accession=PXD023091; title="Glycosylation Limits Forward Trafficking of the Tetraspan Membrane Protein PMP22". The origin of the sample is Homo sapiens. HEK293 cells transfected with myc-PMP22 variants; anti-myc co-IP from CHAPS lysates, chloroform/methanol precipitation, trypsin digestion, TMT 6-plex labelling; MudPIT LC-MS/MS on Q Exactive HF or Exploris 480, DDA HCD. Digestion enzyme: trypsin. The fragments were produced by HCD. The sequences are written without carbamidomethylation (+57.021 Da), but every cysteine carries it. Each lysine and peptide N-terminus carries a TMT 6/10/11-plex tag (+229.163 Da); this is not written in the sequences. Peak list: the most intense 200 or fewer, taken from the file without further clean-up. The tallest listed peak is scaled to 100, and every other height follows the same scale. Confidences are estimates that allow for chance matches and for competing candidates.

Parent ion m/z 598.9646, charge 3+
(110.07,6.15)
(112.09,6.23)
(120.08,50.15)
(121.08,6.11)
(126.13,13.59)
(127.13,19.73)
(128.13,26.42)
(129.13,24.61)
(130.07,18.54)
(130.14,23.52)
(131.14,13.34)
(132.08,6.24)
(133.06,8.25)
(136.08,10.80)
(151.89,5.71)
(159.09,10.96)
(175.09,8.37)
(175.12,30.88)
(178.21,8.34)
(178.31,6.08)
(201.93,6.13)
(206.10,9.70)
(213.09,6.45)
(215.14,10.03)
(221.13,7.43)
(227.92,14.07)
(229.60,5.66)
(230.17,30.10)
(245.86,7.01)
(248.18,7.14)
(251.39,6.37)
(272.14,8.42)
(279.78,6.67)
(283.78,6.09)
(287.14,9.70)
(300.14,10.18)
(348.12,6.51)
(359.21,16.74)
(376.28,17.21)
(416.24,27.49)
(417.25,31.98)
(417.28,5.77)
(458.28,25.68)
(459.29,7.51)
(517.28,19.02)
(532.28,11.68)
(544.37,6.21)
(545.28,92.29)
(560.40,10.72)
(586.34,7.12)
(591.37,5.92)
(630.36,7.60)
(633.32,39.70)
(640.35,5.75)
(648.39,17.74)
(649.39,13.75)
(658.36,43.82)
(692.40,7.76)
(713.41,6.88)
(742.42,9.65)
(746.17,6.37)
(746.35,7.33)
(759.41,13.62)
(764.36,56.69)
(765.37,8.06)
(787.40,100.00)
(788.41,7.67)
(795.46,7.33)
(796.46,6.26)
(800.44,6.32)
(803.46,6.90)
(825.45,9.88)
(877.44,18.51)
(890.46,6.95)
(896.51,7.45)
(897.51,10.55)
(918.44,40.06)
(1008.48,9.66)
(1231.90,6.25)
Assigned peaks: 787.40 b5, 545.28 b3, 764.36 y6, 658.36 b4, 918.44 b6, 633.32 y5, 417.25 y3, 175.12 y1, 230.17 whole tag, 416.24 b2, 128.13 reporter, 129.13 reporter, 130.14 reporter, 127.13 reporter, 517.28 a3, 877.44 y7, 759.41 a5, 126.13 reporter, 131.14 reporter, 532.28 y4, 287.14 y2-NH3, 1008.48 y8, 765.37 y6 iso1, 788.41 b5 iso1, 630.36 a4, 746.35 y6-H2O, 348.12 internal-MTD, 112.09 imm(R-NH3), 640.35 b4-H2O
Peptide call: ADEIEMIMTDLER, 99%
Molecular formula: C72[13C]4H128N17[15N]O27S2; Calculated mass: 1793.8742 Da; Precursor mass error: -1.3 ppm; Bond coverage: 10 of 12; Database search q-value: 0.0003; Protein match: Homeobox protein cut-like 1 (CUX1, P39880); Organism: Homo sapiens; Neutral mass: 1793.872 Da; Order not fixed by the main ion series: A1-D2, L11-E12